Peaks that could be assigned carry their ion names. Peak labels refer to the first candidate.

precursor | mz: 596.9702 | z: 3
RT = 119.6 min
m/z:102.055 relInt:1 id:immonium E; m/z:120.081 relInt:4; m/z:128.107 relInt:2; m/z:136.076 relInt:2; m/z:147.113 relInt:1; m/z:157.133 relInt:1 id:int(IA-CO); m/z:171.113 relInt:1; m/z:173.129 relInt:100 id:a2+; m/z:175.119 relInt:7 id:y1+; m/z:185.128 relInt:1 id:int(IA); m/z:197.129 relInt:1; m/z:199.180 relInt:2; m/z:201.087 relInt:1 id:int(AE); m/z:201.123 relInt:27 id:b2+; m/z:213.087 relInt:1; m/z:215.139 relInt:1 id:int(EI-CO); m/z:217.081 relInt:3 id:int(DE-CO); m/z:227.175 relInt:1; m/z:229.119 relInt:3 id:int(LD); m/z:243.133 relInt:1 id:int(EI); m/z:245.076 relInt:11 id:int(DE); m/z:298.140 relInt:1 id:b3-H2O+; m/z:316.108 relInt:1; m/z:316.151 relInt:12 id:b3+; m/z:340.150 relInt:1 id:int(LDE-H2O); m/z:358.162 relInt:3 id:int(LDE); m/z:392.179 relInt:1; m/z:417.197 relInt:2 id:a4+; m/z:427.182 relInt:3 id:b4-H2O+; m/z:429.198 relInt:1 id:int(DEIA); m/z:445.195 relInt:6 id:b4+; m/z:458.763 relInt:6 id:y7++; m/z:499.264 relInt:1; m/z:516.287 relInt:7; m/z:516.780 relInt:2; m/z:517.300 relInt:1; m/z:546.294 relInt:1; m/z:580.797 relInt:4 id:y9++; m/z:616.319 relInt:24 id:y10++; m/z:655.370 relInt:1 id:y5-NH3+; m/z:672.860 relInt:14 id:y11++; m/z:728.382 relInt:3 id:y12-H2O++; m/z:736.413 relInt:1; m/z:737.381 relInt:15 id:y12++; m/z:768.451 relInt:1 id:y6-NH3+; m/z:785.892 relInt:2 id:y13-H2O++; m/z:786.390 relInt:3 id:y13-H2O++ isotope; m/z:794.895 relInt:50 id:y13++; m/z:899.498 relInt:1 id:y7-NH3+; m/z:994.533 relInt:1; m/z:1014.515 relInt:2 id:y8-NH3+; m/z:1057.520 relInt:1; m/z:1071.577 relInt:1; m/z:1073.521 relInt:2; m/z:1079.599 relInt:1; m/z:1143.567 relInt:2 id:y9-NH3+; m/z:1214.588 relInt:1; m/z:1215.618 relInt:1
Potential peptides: {"SLDEIAEDMLRPMLR": "99%"}
PTMs: none
Share of listed intensity explained: 89%
Bonds covered: 7 of 14
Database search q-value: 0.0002
Precursor neutral mass: 1787.889 Da

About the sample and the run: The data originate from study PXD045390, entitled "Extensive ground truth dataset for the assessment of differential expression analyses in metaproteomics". Digestion protease: trypsin. Fragmentation: HCD; instrument: Orbitrap Exploris 480.